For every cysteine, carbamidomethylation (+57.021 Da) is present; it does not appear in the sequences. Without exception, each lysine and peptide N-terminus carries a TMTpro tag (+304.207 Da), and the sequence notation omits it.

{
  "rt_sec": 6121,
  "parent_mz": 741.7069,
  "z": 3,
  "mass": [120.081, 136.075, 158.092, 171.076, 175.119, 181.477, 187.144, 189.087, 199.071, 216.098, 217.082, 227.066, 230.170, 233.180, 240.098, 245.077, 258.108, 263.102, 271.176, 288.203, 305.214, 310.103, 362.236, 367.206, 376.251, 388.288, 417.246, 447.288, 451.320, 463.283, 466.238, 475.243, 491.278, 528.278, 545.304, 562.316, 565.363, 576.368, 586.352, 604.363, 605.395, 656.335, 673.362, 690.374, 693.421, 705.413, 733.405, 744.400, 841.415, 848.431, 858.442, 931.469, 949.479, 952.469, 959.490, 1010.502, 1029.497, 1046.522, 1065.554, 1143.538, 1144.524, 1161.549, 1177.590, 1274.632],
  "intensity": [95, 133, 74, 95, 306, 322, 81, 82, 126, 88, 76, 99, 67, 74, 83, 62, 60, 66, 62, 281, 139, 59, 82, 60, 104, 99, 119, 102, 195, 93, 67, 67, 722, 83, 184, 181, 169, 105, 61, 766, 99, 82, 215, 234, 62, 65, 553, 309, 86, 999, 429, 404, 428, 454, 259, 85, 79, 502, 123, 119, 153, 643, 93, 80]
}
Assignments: y1-NH3 at 158.092 | int. ST-H2O at 171.076 | y1 at 175.119 | int. ST at 189.087 | int. DT-H2O at 199.071 | int. TN at 216.098 | int. DT at 217.082 | int. ED-H2O at 227.066 | int. QE-H2O at 240.098 | int. ED at 245.077 | int. QE at 258.108 | y2-NH3 at 271.176 | y2 at 288.203 | cleaved tag at 305.214 | b1 at 362.236 | y3 at 417.246 | a2 at 463.283 | b2 at 491.278 | y4-NH3 at 528.278 | y4 at 545.304 | a3 at 576.368 | b3-H2O at 586.352 | b3 at 604.363 | y5-NH3 at 656.335 | y5 at 673.362 | a4 at 705.413 | b4 at 733.405 | y6 at 744.400 | y7-NH3 at 841.415 | b5 at 848.431 | y7 at 858.442 | b6-H2O at 931.469 | b6 at 949.479 | y8 at 959.490 | y9-NH3 at 1029.497 | y9 at 1046.522 | y10-H2O at 1143.538 | y10-NH3 at 1144.524 | y10 at 1161.549 | b8 at 1177.590 | y11 at 1274.632
Proposed sequence: GELEDTLDSTNAQQELR
P(correct): 99%
Modifications: only the fixed ones; Elemental formula: C85[13C]7H152N24[15N]2O37; Calculated mass: 2222.0987 Da; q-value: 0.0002; Precursor neutral mass: 2222.099 Da; Order taken from the database: none

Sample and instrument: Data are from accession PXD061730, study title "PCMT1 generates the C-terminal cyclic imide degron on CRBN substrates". Organisms in this study: Homo sapiens and Mus musculus. Peptides were produced with trypsin as the protease. MS instrument: Orbitrap Eclipse | fragmentation: HCD.